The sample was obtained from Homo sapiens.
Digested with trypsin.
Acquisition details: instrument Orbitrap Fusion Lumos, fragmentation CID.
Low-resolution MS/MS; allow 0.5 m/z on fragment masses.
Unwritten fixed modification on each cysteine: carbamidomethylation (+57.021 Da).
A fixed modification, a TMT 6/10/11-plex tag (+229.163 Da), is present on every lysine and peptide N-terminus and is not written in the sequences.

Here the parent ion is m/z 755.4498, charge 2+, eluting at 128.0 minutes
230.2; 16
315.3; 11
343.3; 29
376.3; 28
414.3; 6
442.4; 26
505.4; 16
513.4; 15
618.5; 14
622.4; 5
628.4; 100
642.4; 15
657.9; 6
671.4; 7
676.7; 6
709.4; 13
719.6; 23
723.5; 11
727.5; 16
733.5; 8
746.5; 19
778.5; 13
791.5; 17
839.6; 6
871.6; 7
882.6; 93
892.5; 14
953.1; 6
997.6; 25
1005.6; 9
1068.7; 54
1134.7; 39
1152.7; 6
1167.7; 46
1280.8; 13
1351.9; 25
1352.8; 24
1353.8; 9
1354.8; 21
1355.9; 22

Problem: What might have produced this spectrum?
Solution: LVADYTLEK
Reliability: 99%

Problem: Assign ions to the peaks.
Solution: 315.3 (a1), 343.3 (b1), 376.3 (y1), 414.3 (a2), 442.4 (b2), 505.4 (y2), 513.4 (b3), 618.5 (y3), 628.4 (b4), 719.6 (y4), 746.5 (precursor-H2O 2+), 791.5 (b5), 882.6 (y5), 892.5 (b6), 997.6 (y6), 1005.6 (b7), 1068.7 (y7), 1134.7 (b8), 1167.7 (y8)

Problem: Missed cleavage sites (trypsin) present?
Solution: None present.

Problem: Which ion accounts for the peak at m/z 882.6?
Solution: The annotation at m/z 882.6 is y5, which stands for the last 5 residues (YTLEK), charge 1+.

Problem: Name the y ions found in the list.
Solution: y1, y2, y3, y4, y5, y6, y7 and y8.

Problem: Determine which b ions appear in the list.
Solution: b1, b2, b3, b4, b5, b6, b7 and b8.